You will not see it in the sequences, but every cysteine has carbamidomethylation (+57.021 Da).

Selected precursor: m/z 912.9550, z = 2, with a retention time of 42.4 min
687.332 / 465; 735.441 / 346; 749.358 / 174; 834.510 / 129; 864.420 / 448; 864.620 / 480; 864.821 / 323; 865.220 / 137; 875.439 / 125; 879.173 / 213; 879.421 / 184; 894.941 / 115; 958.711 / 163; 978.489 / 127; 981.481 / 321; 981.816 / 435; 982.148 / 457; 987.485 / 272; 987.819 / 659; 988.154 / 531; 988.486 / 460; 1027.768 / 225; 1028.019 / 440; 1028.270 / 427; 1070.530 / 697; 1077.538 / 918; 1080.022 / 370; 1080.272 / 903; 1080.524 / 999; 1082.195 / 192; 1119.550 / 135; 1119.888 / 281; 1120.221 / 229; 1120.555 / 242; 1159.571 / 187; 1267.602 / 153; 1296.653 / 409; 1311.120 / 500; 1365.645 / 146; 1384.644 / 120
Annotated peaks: 735.441: y(6) | 834.510: y(7) | 1296.653: y(11) | 1384.644: b(13)-18
Peptide call: EGLTQSDEMVAQILYK
Certainty: low, 60%
Also possible: none found
Neutral mass: 1823.895 Da

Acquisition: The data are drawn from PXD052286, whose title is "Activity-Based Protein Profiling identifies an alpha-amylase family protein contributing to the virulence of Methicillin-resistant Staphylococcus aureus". The material is from Staphylococcus aureus. Sample conditions: strain: USA300 JE2; material: cells; medium: tryptic soy agar with 100 mM MgCl2; time: 24 h growth; extract: streptavidin enrichment of probe-labelled proteins. Protein cleavage by trypsin. Instrument: LTQ Orbitrap, CID.